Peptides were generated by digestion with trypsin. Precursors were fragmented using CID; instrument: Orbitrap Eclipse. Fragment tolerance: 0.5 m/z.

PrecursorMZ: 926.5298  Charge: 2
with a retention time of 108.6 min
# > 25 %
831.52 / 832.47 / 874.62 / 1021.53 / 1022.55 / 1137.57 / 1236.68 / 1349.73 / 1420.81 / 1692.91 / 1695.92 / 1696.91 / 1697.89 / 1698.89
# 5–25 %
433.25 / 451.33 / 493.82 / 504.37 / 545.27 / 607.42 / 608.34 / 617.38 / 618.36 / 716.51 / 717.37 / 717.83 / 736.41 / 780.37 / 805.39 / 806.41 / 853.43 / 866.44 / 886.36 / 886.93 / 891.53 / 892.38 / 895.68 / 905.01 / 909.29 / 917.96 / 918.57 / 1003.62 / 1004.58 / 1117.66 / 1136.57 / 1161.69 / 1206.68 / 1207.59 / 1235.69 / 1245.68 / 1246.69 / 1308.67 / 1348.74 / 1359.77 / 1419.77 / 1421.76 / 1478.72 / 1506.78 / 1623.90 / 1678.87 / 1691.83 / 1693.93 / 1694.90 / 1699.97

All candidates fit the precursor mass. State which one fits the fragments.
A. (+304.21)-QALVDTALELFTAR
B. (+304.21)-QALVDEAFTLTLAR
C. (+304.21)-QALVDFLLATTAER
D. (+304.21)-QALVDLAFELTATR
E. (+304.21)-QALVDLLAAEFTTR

The answer is A.

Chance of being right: 99%
Interpreted peaks:
mz,ion
433.25,b1
504.37,b2
607.42,y5
617.38,b3
716.51,b4
717.37,b4 iso1
736.41,y6
831.52,b5
1003.62,b7
1004.58,y9-NH3
1021.53,y9
1136.57,y10
1235.69,y11
1245.68,b9
1348.74,y12
1419.77,y13